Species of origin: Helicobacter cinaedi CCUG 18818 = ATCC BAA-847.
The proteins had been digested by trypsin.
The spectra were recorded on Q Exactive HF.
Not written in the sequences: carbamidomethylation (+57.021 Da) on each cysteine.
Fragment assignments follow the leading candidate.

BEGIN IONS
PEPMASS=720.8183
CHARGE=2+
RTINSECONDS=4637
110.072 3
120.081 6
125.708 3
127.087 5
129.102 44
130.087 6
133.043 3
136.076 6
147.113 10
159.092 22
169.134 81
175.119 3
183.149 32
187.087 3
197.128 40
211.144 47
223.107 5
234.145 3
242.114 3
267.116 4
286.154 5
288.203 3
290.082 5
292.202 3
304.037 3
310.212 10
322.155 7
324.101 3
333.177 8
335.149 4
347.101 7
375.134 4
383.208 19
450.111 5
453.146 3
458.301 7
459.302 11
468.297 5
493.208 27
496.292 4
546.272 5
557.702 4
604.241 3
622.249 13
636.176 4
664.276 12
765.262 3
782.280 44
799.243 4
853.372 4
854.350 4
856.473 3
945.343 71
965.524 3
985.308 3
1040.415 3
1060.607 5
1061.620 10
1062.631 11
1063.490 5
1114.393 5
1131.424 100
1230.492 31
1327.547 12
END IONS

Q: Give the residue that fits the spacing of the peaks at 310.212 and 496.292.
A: The peaks are 186.080 apart, matching tryptophan (W) with residue mass 186.079.

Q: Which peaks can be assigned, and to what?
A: 147.113 y1; 333.177 y3; 493.208 y4; 622.249 y5; 782.280 y6; 945.343 y7; 1131.424 y8; 1230.492 y9; 1327.547 y10; 664.276 y10^2; 211.144 b2; 310.212 b3; 496.292 b4; 129.102 y1-18; 130.087 y1-17; 604.241 y5-18; 1114.393 y8-17; 557.702 y8-17^2; 292.202 b3-18; 183.149 a2; 468.297 a4; 169.134 int(PV-28); 197.128 int(PV); 286.154 int(VW); 290.082 int(CE); 324.101 int(YC); 347.101 int(ECG); 383.208 int(PVW); 450.111 int(CEC); 453.146 int(YCE); 546.272 int(PVWY); 133.043 imm(C(cam)); 136.076 imm(Y); 159.092 imm(W)

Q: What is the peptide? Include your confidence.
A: {"IPVWYCECGEK": "very high"}

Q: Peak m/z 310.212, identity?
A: It is b3 at m/z 310.212: the first 3 residues (IPV), charge 1+.